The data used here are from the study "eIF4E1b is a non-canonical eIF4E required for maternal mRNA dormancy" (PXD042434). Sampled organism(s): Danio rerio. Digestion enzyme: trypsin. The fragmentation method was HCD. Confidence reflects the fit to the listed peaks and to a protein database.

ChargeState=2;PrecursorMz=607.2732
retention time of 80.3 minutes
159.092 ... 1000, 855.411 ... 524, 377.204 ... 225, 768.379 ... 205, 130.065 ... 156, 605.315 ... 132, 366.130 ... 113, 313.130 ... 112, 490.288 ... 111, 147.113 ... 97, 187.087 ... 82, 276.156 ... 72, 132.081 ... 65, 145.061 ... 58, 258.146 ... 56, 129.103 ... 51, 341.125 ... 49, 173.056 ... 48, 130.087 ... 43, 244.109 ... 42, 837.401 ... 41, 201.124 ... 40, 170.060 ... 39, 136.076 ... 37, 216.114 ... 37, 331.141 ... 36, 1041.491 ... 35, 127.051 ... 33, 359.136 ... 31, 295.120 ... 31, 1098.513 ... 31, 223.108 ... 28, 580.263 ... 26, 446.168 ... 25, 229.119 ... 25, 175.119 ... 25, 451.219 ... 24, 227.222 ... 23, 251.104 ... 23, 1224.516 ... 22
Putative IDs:
1. N(deam)GWSYDITEK (confidence 99%)
Modified residues: deamidation on N1
Formula: C54H76N12O20
Error: +1.6 ppm
Share of listed intensity explained: 83%
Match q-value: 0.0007
Species: Danio rerio
Neutral mass: 1212.532 Da
Order not shown by the fragments: none
Explained peaks:
129.10  y1-18
130.09  y1-17
136.08  imm. Y
145.06  a2
147.11  y1
159.09  imm. W
173.06  b2
201.12  internal DI-28
216.11  internal GW-28
223.11  internal SY-28
229.12  internal DI
244.11  internal GW
251.10  internal SY
258.15  y2-18
276.16  y2
331.14  a3
341.13  b3-18
359.14  b3
366.13  internal SYD
377.20  y3
446.17  b4
490.29  y4
605.32  y5
768.38  y6
837.40  y7-18
855.41  y7
1041.49  y8
1098.51  y9